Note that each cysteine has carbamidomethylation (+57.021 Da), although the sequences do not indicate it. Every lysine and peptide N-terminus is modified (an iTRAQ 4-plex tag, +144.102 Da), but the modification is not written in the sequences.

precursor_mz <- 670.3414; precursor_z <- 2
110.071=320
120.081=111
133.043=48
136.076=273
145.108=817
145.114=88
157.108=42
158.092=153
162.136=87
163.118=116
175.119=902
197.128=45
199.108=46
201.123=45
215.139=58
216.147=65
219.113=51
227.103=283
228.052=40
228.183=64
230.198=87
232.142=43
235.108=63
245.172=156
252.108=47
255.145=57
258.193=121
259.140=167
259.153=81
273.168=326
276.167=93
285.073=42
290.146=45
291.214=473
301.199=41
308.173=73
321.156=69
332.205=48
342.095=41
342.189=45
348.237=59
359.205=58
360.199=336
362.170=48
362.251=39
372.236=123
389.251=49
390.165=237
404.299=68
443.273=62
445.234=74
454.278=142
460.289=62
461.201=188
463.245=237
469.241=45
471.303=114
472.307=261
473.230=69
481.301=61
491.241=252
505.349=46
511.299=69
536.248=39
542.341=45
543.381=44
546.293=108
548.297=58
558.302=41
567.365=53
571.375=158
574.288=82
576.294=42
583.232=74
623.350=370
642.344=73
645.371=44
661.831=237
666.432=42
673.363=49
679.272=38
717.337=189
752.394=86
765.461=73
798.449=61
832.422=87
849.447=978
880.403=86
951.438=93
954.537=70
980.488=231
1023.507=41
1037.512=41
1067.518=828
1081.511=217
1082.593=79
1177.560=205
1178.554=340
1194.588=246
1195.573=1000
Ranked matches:
1. QSMPEYALTR, 0.99
Modifications: only the fixed ones
Monoisotopic mass: 1338.6724 Da
Precursor error: -3.1 ppm
Explained intensity: 55%
Backbone bonds with an ion: 9 of 9
Protein match: Lon protease homolog 2, peroxisomal (Lonp2, Q9DBN5)
Residues: 302-311
Fragment assignments: 136.08 Imm-Y; 145.11 intact tag; 157.11 y1-18; 158.09 y1-17; 175.12 y1; 197.13 int(LT-18); 199.11 int(PE-28); 215.14 int(LT); 227.10 int(PE); 235.11 int(YA); 245.17 a1; 259.14 y2-17; 273.17 b1; 276.17 y2; 332.21 a2; 342.19 b2-18; 360.20 b2; 389.25 y3; 390.17 int(PEY); 460.29 y4; 461.20 int(PEYA); 463.25 a3; 473.23 b3-18; 491.24 b3; 574.29 int(PEYAL); 623.35 y5; 661.83 precursor-17^2+; 717.34 b5; 752.39 y6; 832.42 y7-17; 849.45 y7; 880.40 b6; 951.44 b7; 980.49 y8; 1067.52 y9

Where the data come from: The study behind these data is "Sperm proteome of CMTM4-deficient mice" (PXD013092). This one is from Mus musculus. The sample: material: sperm; itraq mix: Cmtm4 knockout and wild type. Digestion enzyme: trypsin. Instrument | Q Exactive.